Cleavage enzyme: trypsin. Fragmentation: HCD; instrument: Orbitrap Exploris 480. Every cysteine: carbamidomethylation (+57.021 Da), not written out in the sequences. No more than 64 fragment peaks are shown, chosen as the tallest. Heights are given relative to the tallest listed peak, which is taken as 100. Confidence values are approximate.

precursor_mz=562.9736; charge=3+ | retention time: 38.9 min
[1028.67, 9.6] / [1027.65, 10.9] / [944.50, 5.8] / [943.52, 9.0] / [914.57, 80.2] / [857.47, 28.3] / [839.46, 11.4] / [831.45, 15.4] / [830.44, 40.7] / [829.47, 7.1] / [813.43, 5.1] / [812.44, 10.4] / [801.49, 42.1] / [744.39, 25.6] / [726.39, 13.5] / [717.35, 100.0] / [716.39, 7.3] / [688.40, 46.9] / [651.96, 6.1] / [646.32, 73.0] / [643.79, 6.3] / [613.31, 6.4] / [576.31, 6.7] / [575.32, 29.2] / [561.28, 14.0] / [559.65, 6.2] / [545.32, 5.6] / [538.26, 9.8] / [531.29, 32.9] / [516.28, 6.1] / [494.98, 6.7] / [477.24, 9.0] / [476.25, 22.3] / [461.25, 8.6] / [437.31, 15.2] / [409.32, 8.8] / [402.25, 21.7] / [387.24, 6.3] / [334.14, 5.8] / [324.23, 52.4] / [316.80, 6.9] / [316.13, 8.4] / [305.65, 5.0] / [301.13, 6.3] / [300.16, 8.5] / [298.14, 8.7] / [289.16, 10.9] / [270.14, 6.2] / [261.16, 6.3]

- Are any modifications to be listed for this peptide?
  The answer is no.

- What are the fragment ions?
  289.16	y2
300.16	internal LAD
402.25	y3
516.28	b5
531.29	y4
613.31	b6-H2O
646.32	y5
717.35	y6
726.39	b7-H2O
744.39	b7
830.44	y7
839.46	b8-H2O
857.47	b8
943.52	y8

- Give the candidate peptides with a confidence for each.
  GPIFTDLLLADEINR
Est. probability: 99%
Other contenders: none

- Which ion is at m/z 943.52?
  Ion y8 is the peak at m/z 943.52: the last 8 residues (LLADEINR), charge 1+.

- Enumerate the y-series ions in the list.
  y2, y3, y4, y5, y6, y7 and y8.

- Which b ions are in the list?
  b5, b7 and b8.

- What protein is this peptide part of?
  Magnesium chelatase (BHS09_11880, A0AAE6FYP1), residues 112 to 126; it is shared, with other genes numbering 1.